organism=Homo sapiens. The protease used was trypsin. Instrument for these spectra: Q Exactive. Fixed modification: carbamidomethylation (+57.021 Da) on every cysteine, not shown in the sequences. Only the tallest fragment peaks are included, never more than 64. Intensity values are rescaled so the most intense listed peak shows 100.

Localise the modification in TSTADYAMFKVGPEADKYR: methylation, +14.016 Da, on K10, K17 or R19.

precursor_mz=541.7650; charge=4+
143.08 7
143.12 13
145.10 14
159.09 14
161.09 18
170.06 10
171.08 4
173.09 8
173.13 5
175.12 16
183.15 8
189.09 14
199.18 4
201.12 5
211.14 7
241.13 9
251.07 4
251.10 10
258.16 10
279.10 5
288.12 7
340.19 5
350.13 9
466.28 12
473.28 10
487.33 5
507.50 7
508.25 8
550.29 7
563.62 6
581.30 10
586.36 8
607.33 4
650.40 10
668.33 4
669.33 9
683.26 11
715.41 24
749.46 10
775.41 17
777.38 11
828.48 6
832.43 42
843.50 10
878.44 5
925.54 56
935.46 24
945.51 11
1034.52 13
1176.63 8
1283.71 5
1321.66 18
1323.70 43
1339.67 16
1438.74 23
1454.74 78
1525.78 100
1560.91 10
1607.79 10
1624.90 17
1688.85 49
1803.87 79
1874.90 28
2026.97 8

y3 at 466.28, y8 at 935.46 and y9 at 1034.52 will fit K10 but will not fit K17. When tested against y1 at 175.12, y8 at 935.46 and y9 at 1034.52, the placement at K10 holds and the placement at R19 does not. The peptide is TSTADYAMFK[Methyl]VGPEADKYR, with the modification on K10.

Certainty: fairly confident, 85%
Peak assignments: 175.12 = y1; 466.28 = y3; 581.30 = y4; 878.44 = y7; 935.46 = y8; 1034.52 = y9; 1176.63 = y10; 1323.70 = y11; 1454.74 = y12; 1525.78 = y13; 1688.85 = y14; 563.62 = y14(3+); 1803.87 = y15; 1874.90 = y16; 189.09 = b2; 171.08 = b2-18; 161.09 = a2; 145.10 = internal-TA-28; 173.09 = internal-TA; 251.10 = internal-DY-28; 279.10 = internal-DY; 288.12 = internal-TAD; 350.13 = internal-ADY